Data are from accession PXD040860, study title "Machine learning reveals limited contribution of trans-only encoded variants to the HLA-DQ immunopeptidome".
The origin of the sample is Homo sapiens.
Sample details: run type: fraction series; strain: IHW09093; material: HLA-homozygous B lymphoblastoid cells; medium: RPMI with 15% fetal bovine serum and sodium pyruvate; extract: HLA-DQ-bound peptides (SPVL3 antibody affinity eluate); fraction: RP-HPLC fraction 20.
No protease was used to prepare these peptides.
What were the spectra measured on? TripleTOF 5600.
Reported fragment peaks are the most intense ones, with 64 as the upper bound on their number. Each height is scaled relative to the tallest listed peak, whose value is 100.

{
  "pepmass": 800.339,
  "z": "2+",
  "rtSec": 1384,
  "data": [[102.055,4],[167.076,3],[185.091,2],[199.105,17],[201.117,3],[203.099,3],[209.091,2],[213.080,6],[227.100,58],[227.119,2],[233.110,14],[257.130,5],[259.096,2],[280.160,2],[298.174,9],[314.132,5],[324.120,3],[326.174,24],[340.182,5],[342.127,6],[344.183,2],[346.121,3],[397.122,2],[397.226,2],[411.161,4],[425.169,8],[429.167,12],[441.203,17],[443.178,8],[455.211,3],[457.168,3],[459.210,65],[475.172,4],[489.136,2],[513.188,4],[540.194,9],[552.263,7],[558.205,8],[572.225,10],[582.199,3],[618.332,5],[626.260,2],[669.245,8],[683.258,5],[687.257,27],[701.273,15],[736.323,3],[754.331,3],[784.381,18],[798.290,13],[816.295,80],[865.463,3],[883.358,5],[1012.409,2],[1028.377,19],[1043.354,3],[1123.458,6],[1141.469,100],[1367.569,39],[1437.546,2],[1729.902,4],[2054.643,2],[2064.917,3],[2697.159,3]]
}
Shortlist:
  DPESEEEPDLPEVD (confident)
Theoretical neutral mass: 1598.6472 Da
Protein: Interferon alpha/beta receptor 2 (IFNAR2, P48551)
Neutral mass: 1598.663 Da
Order not shown by the fragments: D1-P2, P8-D9, P11-E12, V13-D14
Peak labels:
y2	233.110
y4	459.210
y7	784.381
b2	213.080
b3	342.127
b4	429.167
b5	558.205
b6	687.257
b7	816.295
b9	1028.377
b10	1141.469
b12	1367.569
y4-H2O	441.203
b3-H2O	324.120
b4-H2O	411.161
b5-H2O	540.194
b6-H2O	669.245
b7-H2O	798.290
b10-H2O	1123.458
a2	185.091
a3	314.132
int(EE)	259.096
int(PDL)	326.174
int(ESE)	346.121
int(PESE)	443.178
int(EPDL)	455.211
int(ESEE)	475.172
int(PDLPE)	552.263
int(PESEE)	572.225
int(PESEEE)	701.273
imm(E)	102.055